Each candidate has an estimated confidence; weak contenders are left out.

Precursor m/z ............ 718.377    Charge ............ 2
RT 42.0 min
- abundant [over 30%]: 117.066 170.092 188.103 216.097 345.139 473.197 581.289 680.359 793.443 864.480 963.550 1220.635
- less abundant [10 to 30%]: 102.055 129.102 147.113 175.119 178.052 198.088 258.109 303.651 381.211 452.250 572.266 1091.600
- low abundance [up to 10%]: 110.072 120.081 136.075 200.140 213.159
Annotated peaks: 102.055: immonium E, 117.066: a1, 129.102: y1-H2O, 136.075: immonium Y, 147.113: y1, 188.103: a2, 198.088: b2-H2O, 200.140: y2-H2O, 213.159: int LV, 216.097: b2, 258.109: int EQ, 345.139: b3, 381.211: y3, 452.250: y4, 473.197: b4, 572.266: b5, 581.289: y5, 680.359: y6, 793.443: y7, 864.480: y8, 963.550: y9, 1091.600: y10, 1220.635: y11
Match: [+57.0215]-SAEQVALVEAYAK
Probability: 0.75
Measured neutral mass: 1434.739 Da

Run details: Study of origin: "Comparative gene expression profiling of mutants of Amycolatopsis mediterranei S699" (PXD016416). The sample under study is from Amycolatopsis mediterranei S699. Recorded for this sample: material: cells. The enzyme used for digestion was trypsin. Analysis was carried out on Q Exactive.